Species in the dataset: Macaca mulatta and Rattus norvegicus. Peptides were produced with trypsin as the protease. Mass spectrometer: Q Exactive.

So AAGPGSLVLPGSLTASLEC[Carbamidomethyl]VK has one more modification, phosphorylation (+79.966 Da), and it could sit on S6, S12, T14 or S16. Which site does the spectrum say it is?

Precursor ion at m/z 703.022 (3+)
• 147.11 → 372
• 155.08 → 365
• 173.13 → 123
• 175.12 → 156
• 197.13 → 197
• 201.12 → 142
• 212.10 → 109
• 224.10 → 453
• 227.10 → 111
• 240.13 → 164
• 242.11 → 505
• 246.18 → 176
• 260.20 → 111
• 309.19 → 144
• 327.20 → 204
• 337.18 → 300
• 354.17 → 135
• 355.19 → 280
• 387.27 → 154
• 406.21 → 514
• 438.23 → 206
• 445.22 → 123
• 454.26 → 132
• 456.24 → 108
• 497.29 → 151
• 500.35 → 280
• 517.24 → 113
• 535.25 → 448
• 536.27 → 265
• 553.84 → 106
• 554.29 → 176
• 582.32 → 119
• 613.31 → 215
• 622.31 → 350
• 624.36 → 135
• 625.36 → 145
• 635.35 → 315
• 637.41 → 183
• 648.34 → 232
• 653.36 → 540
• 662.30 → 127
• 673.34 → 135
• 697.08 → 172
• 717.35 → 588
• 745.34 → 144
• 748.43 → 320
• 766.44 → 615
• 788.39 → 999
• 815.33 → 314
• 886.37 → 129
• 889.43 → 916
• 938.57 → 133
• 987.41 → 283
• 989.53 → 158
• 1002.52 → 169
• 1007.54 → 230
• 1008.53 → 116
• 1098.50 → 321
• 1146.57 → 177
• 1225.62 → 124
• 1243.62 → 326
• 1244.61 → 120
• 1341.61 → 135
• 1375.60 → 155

The modification resides on S16; written in full, AAGPGSLVLPGSLTAS[Phospho]LEC[Carbamidomethyl]VK. Ion(s) y6 at 815.33 and y7 at 886.37: match for S16, no match for T14. S16, not S12, is consistent with y6 at 815.33, y8 at 987.41 and b12 at 1007.54. S16 accounts for b8 at 653.36, b9 at 766.44 and y6 at 815.33, which S6 cannot do.

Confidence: confident
Fragment matches: y1 at 147.11, int(GP) at 155.08, int(SL-CO) at 173.13, int(SL) at 201.12, int(GPG) at 212.10, int(PGS-H2O) at 224.10, int(PGS) at 242.11, y2 at 246.18, b5 at 354.17, int(PGSL) at 355.19, y3 at 406.21, y8-H3PO4^2 at 445.22, int(PGSLV) at 454.26, int(PGSLT) at 456.24, y4-H2O at 517.24, y4 at 535.25, b7 at 554.29, y12-H3PO4^2 at 622.31, a8 at 625.36, b8-H2O at 635.35, y5 at 648.34, b8 at 653.36, y12-H2O^2 at 662.30, y6-H3PO4 at 717.35, b9-H2O at 748.43, b9 at 766.44, y7-H3PO4 at 788.39, y6 at 815.33, y7 at 886.37, y8-H3PO4 at 889.43, y8 at 987.41, b12-H2O at 989.53, y9-H3PO4 at 1002.52, b12 at 1007.54, y11-H3PO4 at 1146.57, y12-H3PO4 at 1243.62